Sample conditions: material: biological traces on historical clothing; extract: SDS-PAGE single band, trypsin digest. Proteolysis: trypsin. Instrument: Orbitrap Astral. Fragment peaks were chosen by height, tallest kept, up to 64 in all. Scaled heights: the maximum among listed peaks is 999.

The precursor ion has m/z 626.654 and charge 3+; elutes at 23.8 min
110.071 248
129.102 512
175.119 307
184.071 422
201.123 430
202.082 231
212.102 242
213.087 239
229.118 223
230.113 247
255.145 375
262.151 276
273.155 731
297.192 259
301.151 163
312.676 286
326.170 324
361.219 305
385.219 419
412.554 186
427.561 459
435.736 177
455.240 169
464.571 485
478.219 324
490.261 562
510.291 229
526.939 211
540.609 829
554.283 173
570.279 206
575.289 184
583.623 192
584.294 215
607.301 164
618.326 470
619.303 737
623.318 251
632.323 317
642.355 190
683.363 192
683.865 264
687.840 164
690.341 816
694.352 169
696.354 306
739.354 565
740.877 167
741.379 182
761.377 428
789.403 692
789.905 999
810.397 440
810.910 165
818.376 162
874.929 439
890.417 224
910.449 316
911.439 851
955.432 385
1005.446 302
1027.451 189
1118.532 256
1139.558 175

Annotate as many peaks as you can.
789.905 y15++ iso1
273.155 a4+
789.403 y15++
184.071 b3-H2O+
955.432 y9+
478.219 y9++
175.119 y1+
683.865 y13++ iso1
110.071 immonium H
202.082 b3+
570.279 y11++
683.363 y13++
575.289 y6+
741.379 y14++ iso1
1139.558 y11+
740.877 y14++
301.151 b4+
818.376 y8+

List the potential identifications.
GSGVPDLIAIHQDASGNAR 99%

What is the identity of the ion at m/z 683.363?
The ion observed at m/z 683.363 is y13++. It represents the last 13 residues (LIAIHQDASGNAR), charge 2+.

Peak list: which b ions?
b3 and b4.

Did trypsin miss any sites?
No.

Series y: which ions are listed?
y1, y6, y8, y9, y11, y13, y14 and y15.